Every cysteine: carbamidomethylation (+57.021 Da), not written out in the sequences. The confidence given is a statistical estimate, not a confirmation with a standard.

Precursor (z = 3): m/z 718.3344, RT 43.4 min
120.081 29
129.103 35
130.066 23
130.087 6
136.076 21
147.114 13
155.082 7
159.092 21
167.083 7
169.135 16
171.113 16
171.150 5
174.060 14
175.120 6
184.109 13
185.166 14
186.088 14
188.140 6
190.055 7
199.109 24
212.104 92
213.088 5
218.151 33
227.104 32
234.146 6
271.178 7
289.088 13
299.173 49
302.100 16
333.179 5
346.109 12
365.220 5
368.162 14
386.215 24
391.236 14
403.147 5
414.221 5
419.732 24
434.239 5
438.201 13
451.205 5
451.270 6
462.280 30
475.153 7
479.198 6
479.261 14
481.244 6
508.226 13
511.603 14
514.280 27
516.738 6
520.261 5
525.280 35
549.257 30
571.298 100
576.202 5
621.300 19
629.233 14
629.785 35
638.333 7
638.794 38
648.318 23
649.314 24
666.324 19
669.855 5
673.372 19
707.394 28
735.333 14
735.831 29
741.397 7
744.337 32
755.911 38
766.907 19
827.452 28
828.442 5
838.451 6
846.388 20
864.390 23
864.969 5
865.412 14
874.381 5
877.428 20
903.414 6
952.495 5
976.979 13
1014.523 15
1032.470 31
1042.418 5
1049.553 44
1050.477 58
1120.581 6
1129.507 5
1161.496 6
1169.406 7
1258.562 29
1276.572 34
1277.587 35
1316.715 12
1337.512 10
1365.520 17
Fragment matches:
y1 +K 147.114
y2 +A 218.151
y3 +D 333.179
y5 +SE 549.257
y6 +V 648.318
y8 +SE 864.390
y9 +W 1050.477
y11 +PE 1276.572
y11^2+ 638.794
y13^2+ +PN 744.337
y15^2+ +GF 846.388
b2 +LG 171.113
b3 +Q 299.173
b6 +YGF 666.324
b8 +PN 877.428
y1-H2O 129.103
y1-NH3 130.087
y9-H2O 1032.470
y9-H2O^2+ 516.738
y10-H2O 1161.496
y11-H2O 1258.562
y11-H2O^2+ 629.785
y13-H2O^2+ 735.333
y13-NH3^2+ 735.831
a3 271.178
a6 638.333
internal YGF 368.162
internal SEDA 403.147
internal PNPE 438.201
F immonium 120.081
Y immonium 136.076
W immonium 159.092
Sequence: LGQYGFPNPEWSEVSEDAK - high
Modifications: none | Calculated mass: 2151.9749 Da | Precursor mass error: +3.0 ppm | Explained intensity: 40% | Neutral mass: 2151.981 Da | Residues the ladder does not order: L1-G2, G5-F6, P7-N8, P9-E10, S12-E13, S15-E16

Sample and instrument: Biological source: Homo sapiens. The proteins underwent trypsin digestion. The fragmentation method was HCD.